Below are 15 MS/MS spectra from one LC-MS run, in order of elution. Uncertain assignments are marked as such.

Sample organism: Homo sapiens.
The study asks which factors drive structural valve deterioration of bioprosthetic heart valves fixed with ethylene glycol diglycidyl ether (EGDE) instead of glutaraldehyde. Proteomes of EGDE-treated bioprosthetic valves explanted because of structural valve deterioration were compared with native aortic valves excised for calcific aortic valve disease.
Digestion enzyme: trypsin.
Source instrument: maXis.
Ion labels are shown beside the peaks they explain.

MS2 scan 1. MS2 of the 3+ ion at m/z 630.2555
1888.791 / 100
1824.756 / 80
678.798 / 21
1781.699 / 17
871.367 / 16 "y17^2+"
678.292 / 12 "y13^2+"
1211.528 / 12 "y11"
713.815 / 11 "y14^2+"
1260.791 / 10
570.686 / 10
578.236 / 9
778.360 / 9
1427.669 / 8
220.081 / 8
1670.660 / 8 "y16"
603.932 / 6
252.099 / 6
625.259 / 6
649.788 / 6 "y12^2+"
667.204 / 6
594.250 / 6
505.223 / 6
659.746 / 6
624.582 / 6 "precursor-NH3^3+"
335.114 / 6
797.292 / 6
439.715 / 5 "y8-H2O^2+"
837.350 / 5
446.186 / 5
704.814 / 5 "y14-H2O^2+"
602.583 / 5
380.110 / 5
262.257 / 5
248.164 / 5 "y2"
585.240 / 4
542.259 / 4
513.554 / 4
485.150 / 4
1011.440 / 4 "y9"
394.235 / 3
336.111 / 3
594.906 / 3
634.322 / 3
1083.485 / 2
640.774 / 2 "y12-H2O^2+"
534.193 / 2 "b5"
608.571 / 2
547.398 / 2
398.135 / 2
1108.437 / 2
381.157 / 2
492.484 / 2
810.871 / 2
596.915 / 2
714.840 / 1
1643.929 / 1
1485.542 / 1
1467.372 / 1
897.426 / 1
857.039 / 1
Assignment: M[Oxidation]ADEAGSEADHEGTHSTK
Certainty: probable, 90%
Protein match: Fibrinogen alpha chain (FGA, P02671); Protein's organism: Homo sapiens

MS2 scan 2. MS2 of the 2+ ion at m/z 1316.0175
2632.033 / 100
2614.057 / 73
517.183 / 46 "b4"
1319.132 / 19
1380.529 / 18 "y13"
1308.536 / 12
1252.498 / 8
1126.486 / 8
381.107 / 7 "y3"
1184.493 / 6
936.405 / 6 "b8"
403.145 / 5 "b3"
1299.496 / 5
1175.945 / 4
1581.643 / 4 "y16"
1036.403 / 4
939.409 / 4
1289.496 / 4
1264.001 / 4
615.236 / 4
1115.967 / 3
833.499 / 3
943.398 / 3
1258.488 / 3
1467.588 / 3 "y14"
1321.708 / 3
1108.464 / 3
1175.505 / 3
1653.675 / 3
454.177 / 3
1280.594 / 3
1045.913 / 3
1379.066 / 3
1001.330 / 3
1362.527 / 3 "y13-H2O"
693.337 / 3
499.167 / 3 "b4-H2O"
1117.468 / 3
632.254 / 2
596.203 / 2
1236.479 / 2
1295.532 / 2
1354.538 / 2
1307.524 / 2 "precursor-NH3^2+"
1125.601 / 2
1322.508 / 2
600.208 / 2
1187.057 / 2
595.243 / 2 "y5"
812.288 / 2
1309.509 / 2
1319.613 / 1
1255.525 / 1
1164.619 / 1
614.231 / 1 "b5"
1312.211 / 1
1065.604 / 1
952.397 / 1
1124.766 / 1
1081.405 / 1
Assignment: QC[Carbamidomethyl]NNPPPQNGGSPC[Carbamidomethyl]SGPASETLDC[Carbamidomethyl]S
Certainty: probable, 90%
Protein match: Complement component C8 beta chain (C8B, P07358); Protein's organism: Homo sapiens

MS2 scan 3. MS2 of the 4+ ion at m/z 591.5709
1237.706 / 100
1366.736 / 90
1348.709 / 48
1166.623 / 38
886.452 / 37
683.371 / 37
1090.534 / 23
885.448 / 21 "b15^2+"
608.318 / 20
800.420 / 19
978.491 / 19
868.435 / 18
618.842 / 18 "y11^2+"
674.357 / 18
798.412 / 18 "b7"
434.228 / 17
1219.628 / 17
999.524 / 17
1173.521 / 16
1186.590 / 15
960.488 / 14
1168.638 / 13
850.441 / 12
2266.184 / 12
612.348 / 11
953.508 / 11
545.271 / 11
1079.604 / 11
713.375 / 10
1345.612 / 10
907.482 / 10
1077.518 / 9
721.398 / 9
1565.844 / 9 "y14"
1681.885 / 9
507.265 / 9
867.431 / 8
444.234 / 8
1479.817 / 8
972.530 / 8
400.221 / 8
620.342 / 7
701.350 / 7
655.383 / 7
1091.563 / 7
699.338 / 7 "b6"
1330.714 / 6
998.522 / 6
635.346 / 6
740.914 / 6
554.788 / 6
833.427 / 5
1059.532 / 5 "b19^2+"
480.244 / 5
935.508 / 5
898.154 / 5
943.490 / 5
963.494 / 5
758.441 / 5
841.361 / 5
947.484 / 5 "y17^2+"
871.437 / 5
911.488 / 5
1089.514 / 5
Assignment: NLNKNDVTEVRAMQRPPPGVK
Certainty: probable, 90%
Protein match: Dynein axonemal heavy chain 1 (DNAH1, Q9P2D7); Protein's organism: Homo sapiens

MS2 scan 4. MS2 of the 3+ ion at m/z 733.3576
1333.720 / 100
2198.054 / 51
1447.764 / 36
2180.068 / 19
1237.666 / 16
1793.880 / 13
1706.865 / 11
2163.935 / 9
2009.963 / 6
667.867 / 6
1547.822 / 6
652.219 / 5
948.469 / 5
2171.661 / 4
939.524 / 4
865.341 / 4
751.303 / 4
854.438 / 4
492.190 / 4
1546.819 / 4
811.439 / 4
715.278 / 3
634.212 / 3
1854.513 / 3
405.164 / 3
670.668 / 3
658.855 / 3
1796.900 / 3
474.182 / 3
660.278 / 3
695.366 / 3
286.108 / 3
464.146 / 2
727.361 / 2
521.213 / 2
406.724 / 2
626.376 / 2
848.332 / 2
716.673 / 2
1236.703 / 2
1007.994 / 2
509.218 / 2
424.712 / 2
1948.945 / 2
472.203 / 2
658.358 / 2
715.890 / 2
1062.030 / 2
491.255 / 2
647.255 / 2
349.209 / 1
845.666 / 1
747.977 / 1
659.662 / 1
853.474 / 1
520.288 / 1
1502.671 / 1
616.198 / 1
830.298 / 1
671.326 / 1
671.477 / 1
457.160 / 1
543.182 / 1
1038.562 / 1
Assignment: no reliable match

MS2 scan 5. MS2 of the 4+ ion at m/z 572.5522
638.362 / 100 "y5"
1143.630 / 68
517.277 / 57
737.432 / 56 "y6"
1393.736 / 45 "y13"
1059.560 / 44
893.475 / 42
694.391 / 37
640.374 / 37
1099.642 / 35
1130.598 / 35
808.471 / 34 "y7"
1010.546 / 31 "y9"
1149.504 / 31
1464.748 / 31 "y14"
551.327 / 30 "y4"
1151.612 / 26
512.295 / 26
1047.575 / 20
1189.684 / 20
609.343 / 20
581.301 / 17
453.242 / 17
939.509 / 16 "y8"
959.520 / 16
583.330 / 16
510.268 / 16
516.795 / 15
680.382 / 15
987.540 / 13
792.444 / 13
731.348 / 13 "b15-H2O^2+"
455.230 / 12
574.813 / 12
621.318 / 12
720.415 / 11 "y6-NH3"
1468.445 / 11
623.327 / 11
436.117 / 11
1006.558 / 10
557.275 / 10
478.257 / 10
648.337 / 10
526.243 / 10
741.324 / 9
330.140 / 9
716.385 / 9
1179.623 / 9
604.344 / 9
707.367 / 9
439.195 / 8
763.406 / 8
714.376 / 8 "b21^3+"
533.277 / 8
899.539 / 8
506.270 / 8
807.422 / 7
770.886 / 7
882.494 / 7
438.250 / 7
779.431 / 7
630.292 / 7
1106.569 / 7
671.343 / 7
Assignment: AEATTLHVAPQGTAMAVSTFRK
Certainty: probable, 90%
Protein match: Complement component C8 gamma chain (C8G, P07360); Protein's organism: Homo sapiens

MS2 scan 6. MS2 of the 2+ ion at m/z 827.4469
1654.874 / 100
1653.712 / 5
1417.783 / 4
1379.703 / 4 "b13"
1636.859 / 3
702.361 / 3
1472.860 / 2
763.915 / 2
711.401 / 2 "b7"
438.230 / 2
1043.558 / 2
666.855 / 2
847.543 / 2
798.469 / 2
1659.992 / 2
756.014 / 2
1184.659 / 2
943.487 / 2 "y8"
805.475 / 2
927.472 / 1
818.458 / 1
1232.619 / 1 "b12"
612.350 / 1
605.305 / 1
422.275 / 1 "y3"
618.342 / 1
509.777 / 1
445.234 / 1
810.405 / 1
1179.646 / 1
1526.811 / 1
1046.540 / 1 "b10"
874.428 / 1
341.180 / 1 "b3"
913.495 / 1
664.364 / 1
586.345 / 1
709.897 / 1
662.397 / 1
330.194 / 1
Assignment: KPDGTLVSFTADFKK
Certainty: probable, 90%
Protein match: Out at first protein homolog (OAF, Q86UD1); Protein's organism: Homo sapiens

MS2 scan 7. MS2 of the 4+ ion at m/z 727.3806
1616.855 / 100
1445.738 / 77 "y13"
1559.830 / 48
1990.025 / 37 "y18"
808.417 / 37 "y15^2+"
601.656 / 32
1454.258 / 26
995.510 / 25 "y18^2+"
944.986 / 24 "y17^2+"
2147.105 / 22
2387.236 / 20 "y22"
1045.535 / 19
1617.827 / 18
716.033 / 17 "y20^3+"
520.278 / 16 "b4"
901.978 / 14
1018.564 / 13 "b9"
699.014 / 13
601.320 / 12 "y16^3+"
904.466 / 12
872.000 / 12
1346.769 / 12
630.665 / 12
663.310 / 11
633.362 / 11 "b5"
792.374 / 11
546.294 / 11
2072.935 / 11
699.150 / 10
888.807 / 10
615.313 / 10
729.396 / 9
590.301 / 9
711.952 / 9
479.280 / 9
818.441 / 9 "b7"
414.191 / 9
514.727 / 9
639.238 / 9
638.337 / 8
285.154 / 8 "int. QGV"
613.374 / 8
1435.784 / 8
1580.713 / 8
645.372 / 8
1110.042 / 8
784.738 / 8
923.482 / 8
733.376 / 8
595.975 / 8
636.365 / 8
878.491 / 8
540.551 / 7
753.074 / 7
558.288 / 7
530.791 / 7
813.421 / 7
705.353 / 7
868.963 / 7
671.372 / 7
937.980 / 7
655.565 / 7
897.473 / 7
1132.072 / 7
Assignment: DKYILQGVTSWGLGC[Carbamidomethyl]ARPNKPGVYAR
Certainty: probable, 90%
Protein match: Apolipoprotein(a) (LPA, P08519); Protein's organism: Homo sapiens

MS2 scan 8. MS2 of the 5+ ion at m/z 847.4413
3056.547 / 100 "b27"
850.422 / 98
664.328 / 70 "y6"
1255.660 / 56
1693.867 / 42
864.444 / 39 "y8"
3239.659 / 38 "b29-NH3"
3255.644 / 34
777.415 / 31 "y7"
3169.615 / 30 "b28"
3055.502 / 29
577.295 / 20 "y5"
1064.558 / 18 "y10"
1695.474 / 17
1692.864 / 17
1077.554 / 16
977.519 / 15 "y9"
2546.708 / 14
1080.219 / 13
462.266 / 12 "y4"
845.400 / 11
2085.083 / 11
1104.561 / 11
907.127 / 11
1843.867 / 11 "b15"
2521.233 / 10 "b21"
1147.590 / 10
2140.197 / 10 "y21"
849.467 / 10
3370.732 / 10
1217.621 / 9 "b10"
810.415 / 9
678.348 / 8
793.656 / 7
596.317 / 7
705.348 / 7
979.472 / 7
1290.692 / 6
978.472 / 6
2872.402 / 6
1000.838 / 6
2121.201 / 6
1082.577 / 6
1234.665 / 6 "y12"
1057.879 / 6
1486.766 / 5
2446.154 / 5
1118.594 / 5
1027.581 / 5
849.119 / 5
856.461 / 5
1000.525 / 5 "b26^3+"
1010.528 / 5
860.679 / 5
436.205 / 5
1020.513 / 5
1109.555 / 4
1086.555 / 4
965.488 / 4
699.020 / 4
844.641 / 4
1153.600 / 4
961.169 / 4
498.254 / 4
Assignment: GRYEFHSLNIHSC[Carbamidomethyl]ELLHSALRPVPGQGLSLSISDSSIR
Certainty: probable, 90%
Protein match: Lipopolysaccharide-binding protein (LBP, P18428); Protein's organism: Homo sapiens

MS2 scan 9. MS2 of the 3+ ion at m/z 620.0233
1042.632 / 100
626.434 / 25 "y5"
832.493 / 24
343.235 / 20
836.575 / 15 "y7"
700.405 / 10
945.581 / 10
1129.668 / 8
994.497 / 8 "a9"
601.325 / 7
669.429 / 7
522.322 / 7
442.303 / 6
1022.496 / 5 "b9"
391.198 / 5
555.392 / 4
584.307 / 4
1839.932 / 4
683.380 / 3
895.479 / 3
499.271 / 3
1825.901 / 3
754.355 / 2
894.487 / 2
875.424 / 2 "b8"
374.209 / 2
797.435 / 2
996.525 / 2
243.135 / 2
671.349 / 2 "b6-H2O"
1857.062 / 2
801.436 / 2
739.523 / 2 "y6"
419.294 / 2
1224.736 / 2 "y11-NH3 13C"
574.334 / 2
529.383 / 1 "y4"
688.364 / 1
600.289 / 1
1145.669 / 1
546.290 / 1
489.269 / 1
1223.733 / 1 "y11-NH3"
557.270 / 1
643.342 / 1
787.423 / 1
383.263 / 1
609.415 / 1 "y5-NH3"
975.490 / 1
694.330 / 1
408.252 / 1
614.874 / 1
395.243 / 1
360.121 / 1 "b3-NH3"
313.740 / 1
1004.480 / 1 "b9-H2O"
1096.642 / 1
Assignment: FNDKLAEGFPLPLLKR
Certainty: probable, 90%
Protein match: Lipopolysaccharide-binding protein (LBP, P18428); Protein's organism: Homo sapiens

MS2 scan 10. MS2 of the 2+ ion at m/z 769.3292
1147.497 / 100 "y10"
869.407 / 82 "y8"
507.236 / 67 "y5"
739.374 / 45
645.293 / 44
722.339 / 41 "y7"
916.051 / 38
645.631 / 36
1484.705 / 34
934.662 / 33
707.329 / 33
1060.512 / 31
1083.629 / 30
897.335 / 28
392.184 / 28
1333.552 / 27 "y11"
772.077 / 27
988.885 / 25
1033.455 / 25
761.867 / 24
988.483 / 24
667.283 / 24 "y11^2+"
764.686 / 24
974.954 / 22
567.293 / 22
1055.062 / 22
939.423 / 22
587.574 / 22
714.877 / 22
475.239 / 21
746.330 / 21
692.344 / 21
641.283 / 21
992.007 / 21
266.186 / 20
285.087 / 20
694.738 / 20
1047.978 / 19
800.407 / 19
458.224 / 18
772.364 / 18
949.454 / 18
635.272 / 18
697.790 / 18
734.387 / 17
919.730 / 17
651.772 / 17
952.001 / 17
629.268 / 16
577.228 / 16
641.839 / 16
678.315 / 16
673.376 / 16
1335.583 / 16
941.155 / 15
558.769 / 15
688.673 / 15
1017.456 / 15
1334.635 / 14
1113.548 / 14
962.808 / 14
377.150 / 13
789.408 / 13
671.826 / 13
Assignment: GFWDYFSQTSGDK
Certainty: probable, 90%
Protein match: Apolipoprotein A-V (APOA5, Q6Q788); Protein's organism: Homo sapiens

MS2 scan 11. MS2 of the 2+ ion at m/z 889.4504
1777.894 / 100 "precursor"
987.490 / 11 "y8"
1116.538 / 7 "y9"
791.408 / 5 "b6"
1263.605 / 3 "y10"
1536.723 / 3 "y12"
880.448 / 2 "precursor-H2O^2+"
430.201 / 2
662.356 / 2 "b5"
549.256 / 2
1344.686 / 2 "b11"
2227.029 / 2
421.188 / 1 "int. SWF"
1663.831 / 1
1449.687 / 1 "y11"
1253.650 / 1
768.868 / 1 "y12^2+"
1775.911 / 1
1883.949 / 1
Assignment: LKSWFEPLVEDMQR
Certainty: probable, 90%
Protein match: Apolipoprotein E (APOE, P02649); Protein's organism: Homo sapiens

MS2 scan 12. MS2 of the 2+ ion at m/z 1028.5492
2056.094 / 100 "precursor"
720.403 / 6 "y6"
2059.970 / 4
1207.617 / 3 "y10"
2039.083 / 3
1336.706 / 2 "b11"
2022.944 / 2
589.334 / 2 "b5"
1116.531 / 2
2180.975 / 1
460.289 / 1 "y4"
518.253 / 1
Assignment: VFKDVFLEMNIPYSVVR
Certainty: probable, 90%
Protein match: Complement C5 (C5, P01031); Protein's organism: Homo sapiens

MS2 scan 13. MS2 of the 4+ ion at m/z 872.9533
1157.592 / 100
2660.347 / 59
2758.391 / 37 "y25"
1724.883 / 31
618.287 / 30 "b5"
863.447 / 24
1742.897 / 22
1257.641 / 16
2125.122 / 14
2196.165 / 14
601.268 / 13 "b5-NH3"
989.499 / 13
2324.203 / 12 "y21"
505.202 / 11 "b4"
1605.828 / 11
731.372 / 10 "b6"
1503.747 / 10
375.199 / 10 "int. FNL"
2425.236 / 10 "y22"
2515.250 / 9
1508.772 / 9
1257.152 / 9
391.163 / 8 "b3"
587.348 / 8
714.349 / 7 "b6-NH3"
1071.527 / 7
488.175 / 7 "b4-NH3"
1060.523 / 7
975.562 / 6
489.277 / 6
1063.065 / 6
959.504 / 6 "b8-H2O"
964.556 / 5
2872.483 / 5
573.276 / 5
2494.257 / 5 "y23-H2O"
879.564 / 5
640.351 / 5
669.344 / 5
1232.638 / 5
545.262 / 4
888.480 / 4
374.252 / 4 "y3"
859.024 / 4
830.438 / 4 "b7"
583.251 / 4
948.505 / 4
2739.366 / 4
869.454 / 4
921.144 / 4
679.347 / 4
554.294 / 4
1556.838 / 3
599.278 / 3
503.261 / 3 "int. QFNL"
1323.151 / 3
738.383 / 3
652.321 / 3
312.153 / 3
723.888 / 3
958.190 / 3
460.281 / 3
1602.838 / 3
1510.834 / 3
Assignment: DQFNLIVFSTEATQWRPSLVPASAENVNKAR
Certainty: probable, 90%
Protein match: Inter-alpha-trypsin inhibitor heavy chain H4 (ITIH4, Q14624); Protein's organism: Homo sapiens

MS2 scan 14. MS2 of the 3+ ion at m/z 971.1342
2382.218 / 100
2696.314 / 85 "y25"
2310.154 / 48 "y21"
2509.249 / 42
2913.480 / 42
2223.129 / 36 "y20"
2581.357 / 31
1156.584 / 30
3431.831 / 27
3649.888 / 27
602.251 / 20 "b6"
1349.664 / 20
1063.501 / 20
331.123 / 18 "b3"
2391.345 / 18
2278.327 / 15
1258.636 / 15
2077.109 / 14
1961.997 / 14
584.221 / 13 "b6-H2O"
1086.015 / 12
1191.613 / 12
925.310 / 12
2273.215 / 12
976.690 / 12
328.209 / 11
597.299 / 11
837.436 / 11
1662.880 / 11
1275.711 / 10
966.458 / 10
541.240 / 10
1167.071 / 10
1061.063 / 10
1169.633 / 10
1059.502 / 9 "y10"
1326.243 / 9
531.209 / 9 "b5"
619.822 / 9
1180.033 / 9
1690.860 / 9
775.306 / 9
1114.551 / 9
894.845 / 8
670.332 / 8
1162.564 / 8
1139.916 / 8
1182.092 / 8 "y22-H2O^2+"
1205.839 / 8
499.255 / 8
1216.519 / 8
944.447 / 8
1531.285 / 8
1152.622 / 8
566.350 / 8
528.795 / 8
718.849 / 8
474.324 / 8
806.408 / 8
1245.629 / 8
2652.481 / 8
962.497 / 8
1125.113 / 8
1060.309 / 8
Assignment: SQDAEASFLLC[Carbamidomethyl]GVLYVVYSTGGQGPHR
Certainty: possible, 60%

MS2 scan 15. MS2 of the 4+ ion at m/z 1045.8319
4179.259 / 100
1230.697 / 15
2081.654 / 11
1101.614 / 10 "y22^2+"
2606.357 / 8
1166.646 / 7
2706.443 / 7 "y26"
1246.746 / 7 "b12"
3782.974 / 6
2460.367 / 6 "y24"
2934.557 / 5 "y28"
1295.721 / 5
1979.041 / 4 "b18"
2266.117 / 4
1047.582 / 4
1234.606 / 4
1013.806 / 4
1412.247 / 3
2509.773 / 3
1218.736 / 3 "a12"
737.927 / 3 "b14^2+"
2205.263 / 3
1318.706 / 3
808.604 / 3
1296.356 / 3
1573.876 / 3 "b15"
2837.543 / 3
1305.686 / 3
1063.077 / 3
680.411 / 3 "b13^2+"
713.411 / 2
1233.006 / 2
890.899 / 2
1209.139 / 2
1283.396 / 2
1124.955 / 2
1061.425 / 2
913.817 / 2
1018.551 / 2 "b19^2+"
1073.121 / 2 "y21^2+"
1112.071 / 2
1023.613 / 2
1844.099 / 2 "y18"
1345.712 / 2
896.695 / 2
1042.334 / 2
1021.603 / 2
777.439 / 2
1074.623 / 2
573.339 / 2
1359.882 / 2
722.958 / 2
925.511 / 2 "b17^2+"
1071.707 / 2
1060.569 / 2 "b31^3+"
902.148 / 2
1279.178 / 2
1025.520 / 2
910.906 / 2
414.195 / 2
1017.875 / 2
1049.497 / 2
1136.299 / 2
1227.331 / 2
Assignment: NLAVSQVVHKAVLDVFEEGTEASAATAVKITLLSALVETR
Certainty: probable, 90%
Protein match: Alpha-1-antichymotrypsin (SERPINA3, P01011); Protein's organism: Homo sapiens